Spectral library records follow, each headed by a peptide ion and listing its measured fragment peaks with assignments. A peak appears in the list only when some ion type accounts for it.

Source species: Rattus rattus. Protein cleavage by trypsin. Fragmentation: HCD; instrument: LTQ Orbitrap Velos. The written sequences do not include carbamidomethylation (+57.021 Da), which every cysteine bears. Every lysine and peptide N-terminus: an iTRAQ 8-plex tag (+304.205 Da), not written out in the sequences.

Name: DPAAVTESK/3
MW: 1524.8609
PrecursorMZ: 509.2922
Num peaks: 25
102.06 4 E immonium
169.10 3 internal PA
173.13 1 internal VT-CO
183.11 4 internal VT-H2O
201.12 2 internal VT
203.10 7 internal TE-CO
213.09 2 internal TE-H2O
231.10 4 internal TE
240.13 2 internal PAA
305.21 4 whole tag
420.24 100 b(1)
434.25 1 y(5) 2+
451.32 11 y(1)
517.29 13 b(2)
520.34 1 y(2)-H2O
538.35 17 y(2)
560.33 7 a(3)
570.32 1 b(3)-H2O
588.33 37 b(3)
631.37 8 a(4)
649.38 3 y(3)-H2O
659.36 30 b(4)
667.39 4 y(3)
758.43 3 b(5)
768.43 4 y(4)
Estimated probability: 99%

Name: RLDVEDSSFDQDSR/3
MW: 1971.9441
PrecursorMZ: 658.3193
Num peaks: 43
101.07 3 Q immonium
102.06 6 E immonium
112.09 6 R-NH3 immonium
158.09 12 y(1)-NH3
175.07 3 internal SS
175.12 20 y(1)
207.11 8 internal SF-CO
229.12 5 internal LD
231.16 13 b(1) 2+
235.11 4 internal SF
244.09 6 internal DQ
244.14 4 y(2)-H2O
245.12 10 y(2)-NH3
262.15 100 y(2)
263.10 3 internal FD
345.21 80 b(3) 2+
360.15 3 y(3)-NH3
377.18 3 y(3)
394.75 4 b(4) 2+
459.27 13 b(5) 2+
461.31 4 b(1)
487.23 3 y(4)-H2O
488.21 6 y(4)-NH3
505.24 20 y(4)
516.78 37 b(6) 2+
551.29 7 b(7)-H2O 2+
557.37 4 b(2)-NH3
560.30 10 b(7) 2+
594.81 8 b(8)-H2O 2+
603.82 4 b(8) 2+
620.26 10 y(5)
668.34 3 b(9)-H2O 2+
672.39 26 b(3)-NH3
689.42 14 b(3)
734.87 3 b(10) 2+
767.33 6 y(6)
771.47 4 b(4)-NH3
854.36 5 y(7)
889.55 2 a(5)
917.53 4 b(5)
941.39 11 y(8)
1032.56 10 b(6)
1056.43 3 y(9)
Estimated probability: 99%

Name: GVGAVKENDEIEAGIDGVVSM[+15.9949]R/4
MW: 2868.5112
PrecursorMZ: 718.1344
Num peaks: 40
102.06 12 E immonium
175.12 16 y(1)
229.12 5 internal ID
243.13 5 internal EI
245.08 5 internal DE
272.12 6 internal DGV
286.14 7 internal GID
305.21 10 whole tag
345.19 17 y(3)-CH4SO
362.23 15 b(1)
409.19 20 y(3)
433.31 9 a(2)
444.26 35 y(4)-CH4SO
461.30 21 b(2)
508.25 39 y(4)
518.32 18 b(3)
543.33 9 y(5)-CH4SO
560.87 42 b(6) 2+
589.36 35 b(4)
600.35 65 y(6)-CH4SO
607.32 6 y(5)
625.39 23 b(7) 2+
664.34 32 y(6)
682.41 13 b(8) 2+
688.43 20 b(5)
715.37 63 y(7)-CH4SO
739.92 51 b(9) 2+
779.37 39 y(7)
791.43 6 internal KEND
804.44 100 b(10) 2+
828.46 7 y(8)-CH4SO
860.98 25 b(11) 2+
885.48 25 y(9)-CH4SO
925.51 30 b(12) 2+
949.48 12 y(9)
956.52 12 y(10)-CH4SO
961.03 10 b(13) 2+
989.54 24 b(14) 2+
1020.51 6 y(10)
1085.55 6 y(11)-CH4SO
Estimated probability: 99%

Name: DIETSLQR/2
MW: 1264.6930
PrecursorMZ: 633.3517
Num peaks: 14
101.07 11 Q immonium
102.05 10 E immonium
112.09 9 R-NH3 immonium
158.09 18 y(1)-NH3
175.12 61 y(1)
286.15 18 y(2)-NH3
303.18 7 y(2)
416.26 4 y(3)
420.24 100 b(1)
503.29 5 y(4)
505.33 4 a(2)
533.32 17 b(2)
604.34 7 y(5)
662.37 11 b(3)
Estimated probability: 99%

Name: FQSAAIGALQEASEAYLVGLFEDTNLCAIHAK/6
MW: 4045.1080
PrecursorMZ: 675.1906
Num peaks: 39
101.07 21 Q immonium
102.06 15 E immonium
136.08 73 Y immonium
199.07 12 internal SE-H2O
207.11 15 internal AY-CO
217.08 18 internal SE
235.11 13 internal AY
242.15 35 internal LQ
249.12 16 internal FE-CO
258.11 17 internal QE
270.18 12 internal LVG
277.12 23 internal FE
288.12 25 internal EAS
305.21 22 whole tag
329.15 12 internal QEA
330.21 21 y(3) 2+
451.32 67 y(1)
452.28 64 b(1)
502.29 18 y(6) 2+
522.35 77 y(2)
558.83 14 y(7) 2+
580.34 29 b(2)
649.36 37 b(3)-H2O
659.41 79 y(3)
666.37 24 y(9) 2+
667.37 36 b(3)
720.39 16 b(4)-H2O
723.89 19 y(10) 2+
738.41 45 b(4)
772.49 23 y(4)
779.40 14 y(11)-H2O 2+
809.44 100 b(5)
843.53 17 y(5)
861.95 20 y(12) 2+
922.52 28 b(6)
979.55 14 b(7)
1003.57 25 y(6)
1050.58 37 b(8)
1051.60 19 b(8) iso1
Estimated probability: 99%